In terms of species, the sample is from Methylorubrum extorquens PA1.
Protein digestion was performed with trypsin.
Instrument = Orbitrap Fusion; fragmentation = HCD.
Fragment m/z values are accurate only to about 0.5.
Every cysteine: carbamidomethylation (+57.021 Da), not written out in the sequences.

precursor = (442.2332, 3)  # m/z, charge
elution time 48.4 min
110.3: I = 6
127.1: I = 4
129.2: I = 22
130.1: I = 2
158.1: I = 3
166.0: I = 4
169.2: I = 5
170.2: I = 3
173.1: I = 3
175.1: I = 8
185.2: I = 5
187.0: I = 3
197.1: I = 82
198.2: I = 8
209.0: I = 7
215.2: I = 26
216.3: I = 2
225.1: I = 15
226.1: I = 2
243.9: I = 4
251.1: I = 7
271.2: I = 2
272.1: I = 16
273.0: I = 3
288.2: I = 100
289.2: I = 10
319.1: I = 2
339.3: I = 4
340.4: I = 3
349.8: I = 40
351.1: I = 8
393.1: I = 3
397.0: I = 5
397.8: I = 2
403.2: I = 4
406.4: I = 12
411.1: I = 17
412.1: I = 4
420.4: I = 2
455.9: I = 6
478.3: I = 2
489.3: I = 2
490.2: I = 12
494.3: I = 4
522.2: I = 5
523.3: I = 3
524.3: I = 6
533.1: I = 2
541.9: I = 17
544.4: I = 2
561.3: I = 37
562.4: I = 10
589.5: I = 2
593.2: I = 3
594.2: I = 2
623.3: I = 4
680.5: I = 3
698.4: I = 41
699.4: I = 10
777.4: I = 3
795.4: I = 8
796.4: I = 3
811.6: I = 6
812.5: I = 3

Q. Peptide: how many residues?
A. Peptide length = 12 residues.

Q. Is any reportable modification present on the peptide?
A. No modification to report.

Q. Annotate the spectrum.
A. 288.2 y2, 698.4 y6, 349.8 y6²⁺, 561.3 y5, 215.2 a2, 541.9 y10²⁺, 272.1 a3, 225.1 b2-H2O, 490.2 y4, 406.4 y7²⁺, 699.4 y6 iso1, 562.4 y5 iso1, 175.1 y1, 455.9 y8²⁺, 811.6 y7, 403.2 y3, 812.5 y7 iso1, 158.1 y1-NH3

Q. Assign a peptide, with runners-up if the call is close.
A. EIGDVIHASDLR
Estimated probability: 99%